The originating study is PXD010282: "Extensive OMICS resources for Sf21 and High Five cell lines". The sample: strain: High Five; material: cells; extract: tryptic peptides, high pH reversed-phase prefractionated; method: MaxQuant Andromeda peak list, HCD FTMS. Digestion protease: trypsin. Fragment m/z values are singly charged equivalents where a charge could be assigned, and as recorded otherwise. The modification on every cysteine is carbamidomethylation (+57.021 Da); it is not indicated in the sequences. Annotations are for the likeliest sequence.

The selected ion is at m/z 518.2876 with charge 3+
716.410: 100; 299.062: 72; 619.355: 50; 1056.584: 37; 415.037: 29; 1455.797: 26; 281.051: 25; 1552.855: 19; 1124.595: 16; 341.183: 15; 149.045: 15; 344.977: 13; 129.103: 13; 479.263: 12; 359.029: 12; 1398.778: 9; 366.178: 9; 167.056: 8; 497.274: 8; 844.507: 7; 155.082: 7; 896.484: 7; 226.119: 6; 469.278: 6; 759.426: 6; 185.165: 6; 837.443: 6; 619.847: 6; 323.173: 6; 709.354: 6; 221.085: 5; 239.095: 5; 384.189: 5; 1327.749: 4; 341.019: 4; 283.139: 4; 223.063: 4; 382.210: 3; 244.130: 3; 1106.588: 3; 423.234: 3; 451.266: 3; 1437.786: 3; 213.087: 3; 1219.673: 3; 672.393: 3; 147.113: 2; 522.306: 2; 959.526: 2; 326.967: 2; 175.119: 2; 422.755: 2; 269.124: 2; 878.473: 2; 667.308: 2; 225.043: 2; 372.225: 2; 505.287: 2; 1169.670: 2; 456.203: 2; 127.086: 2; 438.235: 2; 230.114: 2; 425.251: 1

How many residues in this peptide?
Number of residues: 15.

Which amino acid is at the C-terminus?
Arginine, symbol R.

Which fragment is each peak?
127.086 [a2]; 155.082 [b2]; 175.119 [y1]; 213.087 [PD internal]; 226.119 [b3]; 230.114 [AGT internal]; 244.130 [DK internal]; 283.139 [b4]; 341.183 [PDK internal]; 366.178 [b5-H2O]; 384.189 [b5]; 422.755 [y7^2]; 423.234 [y3]; 438.235 [PDKP internal]; 469.278 [a6]; 479.263 [b6-H2O]; 497.274 [b6]; 522.306 [y4]; 619.355 [y5]; 709.354 [b8]; 716.410 [y6]; 837.443 [b9]; 844.507 [y7]; 959.526 [y8]; 1056.584 [y9]; 1169.670 [y10]; 1327.749 [y12]; 1398.778 [y13]; 1437.786 [y14-H2O]; 1455.797 [y14]; 1552.855 [parent]

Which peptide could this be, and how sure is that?
PGAGTLPDKPPVFTR
Match confidence: 0.99
Other candidates: none close

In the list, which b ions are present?
b2, b3, b4, b5, b6, b8 and b9.

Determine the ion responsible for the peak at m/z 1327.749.
At m/z 1327.749 the ion is y12, which denotes the last 12 residues (GTLPDKPPVFTR), charge 1+.

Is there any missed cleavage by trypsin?
No, none.